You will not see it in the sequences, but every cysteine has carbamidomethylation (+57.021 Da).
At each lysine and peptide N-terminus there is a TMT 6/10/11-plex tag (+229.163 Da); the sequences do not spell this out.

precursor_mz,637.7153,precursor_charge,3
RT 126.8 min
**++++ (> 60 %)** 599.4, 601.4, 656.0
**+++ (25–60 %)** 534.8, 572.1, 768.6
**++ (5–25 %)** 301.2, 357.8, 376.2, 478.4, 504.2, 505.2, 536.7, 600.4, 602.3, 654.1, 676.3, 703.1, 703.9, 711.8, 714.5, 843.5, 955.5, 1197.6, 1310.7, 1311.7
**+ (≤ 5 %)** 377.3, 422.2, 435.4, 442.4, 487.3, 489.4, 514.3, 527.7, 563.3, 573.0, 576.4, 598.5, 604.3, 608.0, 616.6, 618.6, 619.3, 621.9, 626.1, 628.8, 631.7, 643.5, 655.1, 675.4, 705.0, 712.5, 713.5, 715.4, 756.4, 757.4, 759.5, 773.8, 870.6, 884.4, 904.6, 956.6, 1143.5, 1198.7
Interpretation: LNGEIQALELPQK
Certainty: 99%
Modified residues: only the fixed ones; Chemical formula: C80[13C]8H149N19[15N]2O25; Matched intensity: 68%; Bonds covered: 8 of 12; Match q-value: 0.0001; Protein's organism: Homo sapiens; Observed mass: 1910.124 Da; Residues whose order the peaks leave open: L1-I5
Annotated peaks:
376.2  y1
504.2  y2
601.4  y3
301.2  y3²⁺
714.5  y4
357.8  y4²⁺
843.5  y5
422.2  y5²⁺
756.4  b5
884.4  b6
955.5  b7
478.4  b7²⁺
534.8  b8²⁺
1197.6  b9
599.4  b9²⁺
1310.7  b10
656.0  b10²⁺
768.6  b12²⁺
487.3  y2-NH3
505.2  y7-H2O²⁺
377.3  y1+i
602.3  y3+i
715.4  y4+i
757.4  b5+i
1198.7  b9+i
1311.7  b10+i

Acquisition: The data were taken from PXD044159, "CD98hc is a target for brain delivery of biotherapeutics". This sample is of Homo sapiens origin. The protease used was trypsin. Acquired on Orbitrap Fusion with CID. Fragment tolerance: 0.5 m/z.